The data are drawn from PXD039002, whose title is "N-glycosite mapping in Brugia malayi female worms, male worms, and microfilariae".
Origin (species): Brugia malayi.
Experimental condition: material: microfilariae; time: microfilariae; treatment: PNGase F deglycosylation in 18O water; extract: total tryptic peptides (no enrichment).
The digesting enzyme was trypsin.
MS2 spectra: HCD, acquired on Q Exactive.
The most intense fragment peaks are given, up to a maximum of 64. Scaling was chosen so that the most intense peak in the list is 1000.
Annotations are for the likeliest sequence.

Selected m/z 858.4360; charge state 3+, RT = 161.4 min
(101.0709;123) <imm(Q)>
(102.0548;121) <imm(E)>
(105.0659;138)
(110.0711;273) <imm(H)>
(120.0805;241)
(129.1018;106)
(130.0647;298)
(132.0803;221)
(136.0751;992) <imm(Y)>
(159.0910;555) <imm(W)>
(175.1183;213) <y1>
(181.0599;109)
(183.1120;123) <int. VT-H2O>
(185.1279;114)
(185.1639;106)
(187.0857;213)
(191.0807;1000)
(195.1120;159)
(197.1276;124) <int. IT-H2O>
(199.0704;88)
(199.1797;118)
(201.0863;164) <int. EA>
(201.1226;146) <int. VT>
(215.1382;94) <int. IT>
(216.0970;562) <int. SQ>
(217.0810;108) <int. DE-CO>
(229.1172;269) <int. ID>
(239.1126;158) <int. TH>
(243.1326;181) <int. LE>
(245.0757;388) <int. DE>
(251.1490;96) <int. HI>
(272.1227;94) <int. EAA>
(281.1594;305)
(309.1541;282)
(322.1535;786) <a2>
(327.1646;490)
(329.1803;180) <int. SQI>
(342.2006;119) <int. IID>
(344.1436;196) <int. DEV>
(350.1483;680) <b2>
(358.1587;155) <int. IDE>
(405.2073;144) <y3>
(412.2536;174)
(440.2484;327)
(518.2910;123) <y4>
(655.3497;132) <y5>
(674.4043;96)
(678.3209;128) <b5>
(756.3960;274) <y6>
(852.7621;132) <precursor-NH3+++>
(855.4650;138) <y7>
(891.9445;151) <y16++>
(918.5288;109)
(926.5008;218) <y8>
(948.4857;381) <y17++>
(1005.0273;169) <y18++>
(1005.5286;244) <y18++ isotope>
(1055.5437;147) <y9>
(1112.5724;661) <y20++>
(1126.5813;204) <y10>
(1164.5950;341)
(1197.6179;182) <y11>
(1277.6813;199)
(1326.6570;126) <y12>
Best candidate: YWSQIIDEVLEAAEAVTHITER
Confidence in the match: 99%
Mods: none; Error: +2.0 ppm; Matched intensity: 67%; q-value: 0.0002; Protein's organism: Brugia malayi; Measured neutral mass: 2572.286 Da; Order not shown by the fragments: Y1-W2, S3-Q4, D7-L10, T20-E21